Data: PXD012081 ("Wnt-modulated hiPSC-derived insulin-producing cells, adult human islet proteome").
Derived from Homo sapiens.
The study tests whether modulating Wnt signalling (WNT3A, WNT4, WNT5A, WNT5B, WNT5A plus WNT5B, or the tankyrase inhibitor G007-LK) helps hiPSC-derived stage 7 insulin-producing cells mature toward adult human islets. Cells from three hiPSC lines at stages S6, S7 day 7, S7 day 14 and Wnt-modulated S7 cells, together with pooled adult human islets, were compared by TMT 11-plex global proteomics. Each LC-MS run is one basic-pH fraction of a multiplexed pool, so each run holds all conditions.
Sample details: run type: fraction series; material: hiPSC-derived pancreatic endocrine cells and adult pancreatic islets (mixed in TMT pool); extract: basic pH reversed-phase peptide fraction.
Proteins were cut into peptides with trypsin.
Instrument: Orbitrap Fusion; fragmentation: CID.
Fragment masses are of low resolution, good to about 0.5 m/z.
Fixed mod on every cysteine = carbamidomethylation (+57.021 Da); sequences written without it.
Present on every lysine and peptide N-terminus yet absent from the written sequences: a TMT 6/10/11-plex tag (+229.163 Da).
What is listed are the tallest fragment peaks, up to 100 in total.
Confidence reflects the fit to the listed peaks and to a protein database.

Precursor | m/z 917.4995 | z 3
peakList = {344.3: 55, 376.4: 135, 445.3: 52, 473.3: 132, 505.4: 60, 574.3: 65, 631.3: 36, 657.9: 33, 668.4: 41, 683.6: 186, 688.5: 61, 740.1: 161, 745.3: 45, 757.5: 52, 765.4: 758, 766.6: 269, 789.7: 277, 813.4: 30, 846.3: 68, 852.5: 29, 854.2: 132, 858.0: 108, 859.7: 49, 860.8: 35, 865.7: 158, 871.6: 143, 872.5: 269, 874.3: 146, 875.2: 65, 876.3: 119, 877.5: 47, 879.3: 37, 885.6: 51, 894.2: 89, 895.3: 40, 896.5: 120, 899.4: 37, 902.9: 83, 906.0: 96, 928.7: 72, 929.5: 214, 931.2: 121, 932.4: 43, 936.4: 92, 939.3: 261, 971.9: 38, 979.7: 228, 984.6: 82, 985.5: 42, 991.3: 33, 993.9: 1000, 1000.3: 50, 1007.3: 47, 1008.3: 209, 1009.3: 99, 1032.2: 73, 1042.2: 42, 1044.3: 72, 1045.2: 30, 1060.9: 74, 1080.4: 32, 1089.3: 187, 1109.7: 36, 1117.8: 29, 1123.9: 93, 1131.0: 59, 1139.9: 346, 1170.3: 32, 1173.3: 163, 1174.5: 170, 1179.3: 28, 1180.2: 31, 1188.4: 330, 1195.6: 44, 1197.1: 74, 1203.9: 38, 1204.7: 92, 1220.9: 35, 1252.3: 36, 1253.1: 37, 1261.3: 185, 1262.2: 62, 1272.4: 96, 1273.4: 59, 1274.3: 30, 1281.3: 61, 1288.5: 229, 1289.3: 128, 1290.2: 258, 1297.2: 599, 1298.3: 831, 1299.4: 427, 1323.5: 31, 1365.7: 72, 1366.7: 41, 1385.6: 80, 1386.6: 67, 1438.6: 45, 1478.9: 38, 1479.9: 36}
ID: NETGGGEGIEVLKNEPYEK (very strong)
Monoisotopic mass: 2749.4743 Da; Precursor mass error: +0.9 ppm; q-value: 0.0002; From protein: Phosphatidylinositol transfer protein beta isoform (PITPNB, P48739); Observed mass: 2749.477 Da; Residues the ladder does not order: N1-E2
Fragment annotation: y1 at 376.4, b2 at 473.3, b3 at 574.3, b4 at 631.3, y3 at 668.4, y8 2+ at 740.1, b6 at 745.3, y4 at 765.4, y4 isotope at 766.6, y9 2+ at 789.7, y10 2+ at 854.2, b13 2+ at 872.5, b7 at 874.3, b7 isotope at 875.2, y5-H2O at 876.3, y5-H2O isotope at 877.5, y5 at 894.2, y5 isotope at 895.3, b8 at 931.2, b8 isotope at 932.4, y12 2+ at 939.3, b15-H2O 2+ at 984.6, y6-NH3 at 991.3, b15 2+ at 993.9, y6 at 1008.3, y6 isotope at 1009.3, y14 2+ at 1032.2, b9 at 1044.3, b9 isotope at 1045.2, y16 2+ at 1089.3, b17 2+ at 1123.9, y17 2+ at 1139.9, b10 at 1173.3, b18 2+ at 1188.4, b11 at 1272.4, b11 isotope at 1273.4, y7 at 1365.7, y7 isotope at 1366.7, b12 at 1385.6, b12 isotope at 1386.6, y8 at 1478.9, y8 isotope at 1479.9